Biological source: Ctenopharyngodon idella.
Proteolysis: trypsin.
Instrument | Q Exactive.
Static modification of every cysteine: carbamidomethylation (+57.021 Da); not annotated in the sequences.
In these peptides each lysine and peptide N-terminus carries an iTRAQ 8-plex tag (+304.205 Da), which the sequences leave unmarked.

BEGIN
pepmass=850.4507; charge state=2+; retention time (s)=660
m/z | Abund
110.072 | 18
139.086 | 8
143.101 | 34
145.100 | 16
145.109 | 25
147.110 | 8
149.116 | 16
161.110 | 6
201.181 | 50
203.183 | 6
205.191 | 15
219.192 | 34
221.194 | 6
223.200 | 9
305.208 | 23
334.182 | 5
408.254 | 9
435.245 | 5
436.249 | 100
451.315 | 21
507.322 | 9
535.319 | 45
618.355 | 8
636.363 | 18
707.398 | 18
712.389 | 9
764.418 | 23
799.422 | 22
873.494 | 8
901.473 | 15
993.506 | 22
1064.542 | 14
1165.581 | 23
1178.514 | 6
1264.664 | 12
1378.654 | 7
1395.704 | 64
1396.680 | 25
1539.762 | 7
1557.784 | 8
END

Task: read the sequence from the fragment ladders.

In neutral form, the 2+ precursor at m/z 850.4507 has a mass of 1698.887 Da.

Here is the y series, read from the C-terminus and starting from water plus a proton (19.018):
y1 451.315: +432.297 = K(+304.21)
y3 712.389: +261.074 = a gap that could be C(+57.02) + T, or M(+15.99) + N
y4 799.422: +87.033 = S
y6 993.506: +194.084 = a gap that could be G + H
y7 1064.542: +71.036 = A
y8 1165.581: +101.039 = T
y9 1264.664: +99.083 = V
End of the y ladder to MH+: 435.23 = M with the terminal +304.21

Beginning at a proton (1.007), read the b ions from the N-terminus:
b1 436.249: +435.242 = M with the terminal +304.21
b2 535.319: +99.070 = V
b3 636.363: +101.044 = T
b4 707.398: +71.035 = A
b5 764.418: +57.020 = G
b6 901.473: +137.055 = H

So far the sequence reads MVTAGHS[gap 261.074]K, with masses in place of the unread parts.

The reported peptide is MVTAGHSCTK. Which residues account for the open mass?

C[Carbamidomethyl]T weighs 261.078, for the gap of 261.074.
The whole peptide comes to 1698.901 Da, against 1698.887 measured.

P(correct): 90%
Ions assigned: [(436.25, "b1"), (535.32, "b2"), (764.42, "b5"), (1165.58, "y8"), (305.21, "cleaved tag"), (993.51, "y6"), (799.42, "y4"), (451.32, "y1"), (707.40, "b4"), (636.36, "b3"), (110.07, "immonium H"), (901.47, "b6"), (1064.54, "y7"), (1264.66, "y9"), (712.39, "y3"), (408.25, "a1"), (507.32, "a2"), (618.36, "b3-H2O")]